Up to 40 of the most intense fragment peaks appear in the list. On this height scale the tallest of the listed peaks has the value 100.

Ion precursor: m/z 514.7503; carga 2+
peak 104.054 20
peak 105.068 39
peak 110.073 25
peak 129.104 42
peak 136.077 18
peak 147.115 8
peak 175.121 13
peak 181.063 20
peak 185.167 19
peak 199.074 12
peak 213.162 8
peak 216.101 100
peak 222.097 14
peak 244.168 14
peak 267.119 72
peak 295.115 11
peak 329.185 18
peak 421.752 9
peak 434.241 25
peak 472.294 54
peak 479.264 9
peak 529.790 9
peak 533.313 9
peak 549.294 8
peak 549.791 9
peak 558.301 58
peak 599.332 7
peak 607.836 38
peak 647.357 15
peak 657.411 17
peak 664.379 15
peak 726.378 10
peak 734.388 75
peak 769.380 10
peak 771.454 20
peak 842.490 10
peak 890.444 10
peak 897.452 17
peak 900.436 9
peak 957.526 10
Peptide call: MYSNVTTGR
Confidence: secure, 99%
Could also be: nothing close
Modified residues: none
Formula: C42H69N13O15S
Mass error: +10.1 ppm
Measured neutral mass: 1027.486 Da
Specificity: one end was not made by the enzyme
Order taken from the database: T6-G8
Fragment assignments:
734.388: y7+
267.119: a2+
434.241: y4+
104.054: imm M
136.077: imm Y
897.452: y8+
647.357: y6+
175.121: y1+
295.115: b2+
533.313: y5+

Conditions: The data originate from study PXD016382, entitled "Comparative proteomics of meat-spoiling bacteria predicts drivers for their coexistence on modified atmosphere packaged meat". The sample: material: bacterial cells; medium: meat simulation medium; time: exponential growth phase. The protein sample was treated with trypsin for digestion. Run on Q Exactive HF-X, fragmented with HCD.